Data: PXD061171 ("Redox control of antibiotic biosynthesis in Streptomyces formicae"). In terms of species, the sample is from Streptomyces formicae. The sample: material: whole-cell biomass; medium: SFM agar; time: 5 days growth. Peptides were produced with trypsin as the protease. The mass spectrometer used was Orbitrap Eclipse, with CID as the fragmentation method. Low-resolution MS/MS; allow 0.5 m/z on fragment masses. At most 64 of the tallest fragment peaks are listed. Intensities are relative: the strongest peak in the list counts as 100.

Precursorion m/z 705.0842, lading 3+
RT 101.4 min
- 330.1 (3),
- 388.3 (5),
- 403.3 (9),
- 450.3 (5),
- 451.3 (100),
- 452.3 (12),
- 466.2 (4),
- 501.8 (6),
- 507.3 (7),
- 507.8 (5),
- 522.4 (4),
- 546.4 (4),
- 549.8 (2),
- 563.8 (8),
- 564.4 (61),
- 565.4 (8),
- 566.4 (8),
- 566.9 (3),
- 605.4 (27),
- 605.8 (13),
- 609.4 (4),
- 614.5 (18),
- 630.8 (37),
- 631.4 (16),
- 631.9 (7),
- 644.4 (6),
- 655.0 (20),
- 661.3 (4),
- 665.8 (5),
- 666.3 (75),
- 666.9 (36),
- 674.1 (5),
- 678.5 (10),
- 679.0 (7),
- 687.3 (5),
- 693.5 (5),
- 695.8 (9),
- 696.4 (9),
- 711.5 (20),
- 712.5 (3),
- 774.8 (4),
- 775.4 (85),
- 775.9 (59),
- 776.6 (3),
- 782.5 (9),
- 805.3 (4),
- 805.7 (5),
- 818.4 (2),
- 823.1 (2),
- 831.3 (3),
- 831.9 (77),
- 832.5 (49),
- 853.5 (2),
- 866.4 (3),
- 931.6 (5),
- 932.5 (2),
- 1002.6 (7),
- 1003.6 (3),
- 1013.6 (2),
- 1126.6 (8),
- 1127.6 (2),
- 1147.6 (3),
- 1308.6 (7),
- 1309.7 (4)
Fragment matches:
ion	m/z
y1	451.3
b12 2+	775.4
b13 2+	831.9
b10 2+	666.3
y2	564.4
b9 2+	630.8
y3	711.5
y1 iso1	452.3
y4	782.5
b8 2+	566.4
y2 iso1	565.4
b7	1002.6
b7 2+	501.8
b6	931.6
y2-H2O	546.4
b7 iso1	1003.6
y3 iso1	712.5
b6 iso1	932.5
b5	818.4
y5	853.5
Peptide call: [TMTpro]-IETVALAEEAAFLK[TMTpro]
Probability correct: 0.99
Error: -0.9 ppm
Cleavages seen: 9 of 13
Source protein: Alanine--tRNA ligase (alaS, A0A291Q3J4)
Location: 353-366
Organism: Streptomyces formicae
Precursor neutral mass: 2112.231 Da
Order taken from the database: I1-A5